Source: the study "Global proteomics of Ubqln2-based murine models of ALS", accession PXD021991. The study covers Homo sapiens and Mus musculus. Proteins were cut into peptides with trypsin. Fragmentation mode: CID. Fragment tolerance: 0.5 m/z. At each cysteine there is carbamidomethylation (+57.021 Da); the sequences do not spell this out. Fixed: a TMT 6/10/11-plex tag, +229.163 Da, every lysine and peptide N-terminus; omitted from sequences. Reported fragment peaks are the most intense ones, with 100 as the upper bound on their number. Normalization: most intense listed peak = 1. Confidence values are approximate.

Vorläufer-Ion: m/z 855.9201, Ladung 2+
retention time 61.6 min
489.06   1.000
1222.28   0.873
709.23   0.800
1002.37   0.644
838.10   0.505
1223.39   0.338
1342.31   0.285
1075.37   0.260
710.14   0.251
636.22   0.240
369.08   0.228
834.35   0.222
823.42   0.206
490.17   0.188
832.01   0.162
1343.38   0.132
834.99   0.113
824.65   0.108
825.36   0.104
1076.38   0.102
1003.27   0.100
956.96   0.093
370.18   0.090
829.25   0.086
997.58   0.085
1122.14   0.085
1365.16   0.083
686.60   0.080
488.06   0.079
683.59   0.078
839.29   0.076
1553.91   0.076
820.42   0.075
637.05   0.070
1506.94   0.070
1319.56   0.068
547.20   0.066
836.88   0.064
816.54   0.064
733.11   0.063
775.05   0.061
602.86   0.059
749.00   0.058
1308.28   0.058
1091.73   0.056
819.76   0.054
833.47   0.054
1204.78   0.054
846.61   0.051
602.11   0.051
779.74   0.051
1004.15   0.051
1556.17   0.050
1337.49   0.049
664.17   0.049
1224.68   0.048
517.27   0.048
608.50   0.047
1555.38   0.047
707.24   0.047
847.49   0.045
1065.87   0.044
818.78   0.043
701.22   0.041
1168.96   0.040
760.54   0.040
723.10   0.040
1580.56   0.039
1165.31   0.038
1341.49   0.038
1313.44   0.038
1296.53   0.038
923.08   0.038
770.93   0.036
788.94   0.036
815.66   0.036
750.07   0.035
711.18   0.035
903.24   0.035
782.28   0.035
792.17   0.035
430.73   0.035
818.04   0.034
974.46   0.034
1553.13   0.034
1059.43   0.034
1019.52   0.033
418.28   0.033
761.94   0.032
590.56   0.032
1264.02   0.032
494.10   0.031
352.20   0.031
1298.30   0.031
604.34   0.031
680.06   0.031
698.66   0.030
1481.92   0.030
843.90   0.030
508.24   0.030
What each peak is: {"489.06": "b3", "1222.28": "y12", "709.23": "y7", "1002.37": "b8", "1223.39": "y12 M+1", "1075.37": "y11", "710.14": "y7 M+1", "636.22": "b4", "369.08": "y3", "490.17": "b3 M+1", "1076.38": "y11 M+1", "1003.27": "b8 M+1", "637.05": "b4 M+1", "1319.56": "y13-H2O", "1337.49": "y13", "1059.43": "b9"}
Interpretation: SGDFPPGDGGPEPPR
Conf.: fairly confident, 95%
Elemental formula: C72[13C]4H112N19[15N]O25; Calculated mass: 1709.8212 Da; Error: +2.6 ppm; Share of listed intensity explained: 49%; Cleavages seen: 6 of 14; Neutral mass: 1709.826 Da; Residues the ladder does not order: S1-G2, P5-D8, G10-E12, P13-R15